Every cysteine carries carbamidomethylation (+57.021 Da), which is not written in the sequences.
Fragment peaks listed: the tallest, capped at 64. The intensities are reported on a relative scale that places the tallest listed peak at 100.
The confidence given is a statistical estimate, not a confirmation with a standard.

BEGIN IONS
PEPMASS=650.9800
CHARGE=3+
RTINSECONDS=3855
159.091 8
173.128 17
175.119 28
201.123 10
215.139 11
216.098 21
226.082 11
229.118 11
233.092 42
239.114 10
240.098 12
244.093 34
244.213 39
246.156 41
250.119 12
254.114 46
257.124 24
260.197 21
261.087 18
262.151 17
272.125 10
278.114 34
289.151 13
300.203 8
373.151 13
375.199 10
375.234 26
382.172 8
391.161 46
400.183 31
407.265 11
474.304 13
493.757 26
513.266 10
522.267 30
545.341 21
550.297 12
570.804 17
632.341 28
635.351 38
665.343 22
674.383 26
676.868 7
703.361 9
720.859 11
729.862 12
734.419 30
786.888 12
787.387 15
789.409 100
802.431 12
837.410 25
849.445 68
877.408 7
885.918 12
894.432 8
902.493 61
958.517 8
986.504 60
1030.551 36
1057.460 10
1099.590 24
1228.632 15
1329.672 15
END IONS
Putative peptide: YNTNETELHDVLFEAR
Est. probability: 0.99
Also possible: -
Mass error: +3.2 ppm; Protein: Xaa-Pro dipeptidase (EHI_010070, C4M0S1); Position in protein: 158-173
Fragment assignments: y1+ at 175.119 | y2+ at 246.156 | y3+ at 375.199 | y4+ at 522.267 | y5+ at 635.351 | y6+ at 734.419 | y7+ at 849.445 | y8+ at 986.504 | y8++ at 493.757 | y9+ at 1099.590 | y9++ at 550.297 | y10+ at 1228.632 | y11+ at 1329.672 | y11++ at 665.343 | y12++ at 729.862 | y13++ at 786.888 | y14++ at 837.410 | y15++ at 894.432 | b2+ at 278.114 | y12-H2O++ at 720.859 | y15-NH3++ at 885.918 | b2-NH3+ at 261.087 | a2+ at 250.119 | y13++ M+1 at 787.387

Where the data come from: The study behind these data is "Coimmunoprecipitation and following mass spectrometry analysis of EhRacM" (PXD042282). The analysed material came from Entamoeba histolytica HM-1:IMSS. Recorded for this sample: strain: HM-1:IMSS; material: trophozoites; genotype: empty vector (pEhEx-HA mock); treatment: DSP crosslinking; medium: BIS medium; extract: anti-HA co-immunoprecipitation eluate. Proteolysis was carried out with trypsin. The mass spectrometer used for acquisition was Orbitrap Fusion Lumos.